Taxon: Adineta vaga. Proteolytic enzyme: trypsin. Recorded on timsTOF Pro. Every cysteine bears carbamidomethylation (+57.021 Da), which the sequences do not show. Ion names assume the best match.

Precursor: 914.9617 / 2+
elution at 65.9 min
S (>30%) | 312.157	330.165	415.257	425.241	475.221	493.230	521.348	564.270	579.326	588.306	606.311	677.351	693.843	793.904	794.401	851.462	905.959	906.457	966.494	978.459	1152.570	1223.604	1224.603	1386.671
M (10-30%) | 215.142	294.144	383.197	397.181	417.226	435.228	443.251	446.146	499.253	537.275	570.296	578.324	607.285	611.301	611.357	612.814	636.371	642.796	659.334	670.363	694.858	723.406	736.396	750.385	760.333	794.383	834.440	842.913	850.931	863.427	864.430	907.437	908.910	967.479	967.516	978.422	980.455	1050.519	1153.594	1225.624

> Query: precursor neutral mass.
Applying (m/z − 1.00728) × 2 yields 1827.909 Da.

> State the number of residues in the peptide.
15 residues.

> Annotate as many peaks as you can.
a2 = 215.142; b3-H2O = 312.157; b3 = 330.165; a4 = 415.257; y7-H2O++ = 417.226; b4-H2O = 425.241; internal-SLYA = 435.228; b4 = 443.251; y4 = 521.348; a5 = 578.324; b5-H2O = 588.306; b5 = 606.311; y5 = 636.371; b6-H2O = 659.334; b6 = 677.351; y11++ = 693.843; y6 = 723.406; y12++ = 750.385; y13++ = 793.904; y13++ iso1 = 794.401; y7-NH3 = 834.440; y7 = 851.462; b7 = 863.427; parent-H2O++ = 905.959; parent-NH3++ = 906.457; y8 = 966.494; b8 = 978.459; y9 = 1152.570; y10 = 1223.604; y10 iso1 = 1224.603; y11 = 1386.671

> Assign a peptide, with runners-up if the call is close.
1. EISLYAWDQSDKFVK (confidence 99%)

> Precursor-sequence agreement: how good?
Theoretical m/z 914.9594; mass error +2.5 ppm.

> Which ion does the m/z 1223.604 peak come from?
At m/z 1223.604: y10, corresponding to the last 10 residues (AWDQSDKFVK), charge 1+.

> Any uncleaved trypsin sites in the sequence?
Missed sites: 1, after K12.

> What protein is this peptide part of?
Calcyclin-binding protein (BJG266_LOCUS20625, A0A814N5L9, Adineta steineri), residues 83 to 97; number of other genes with the same peptide: 4.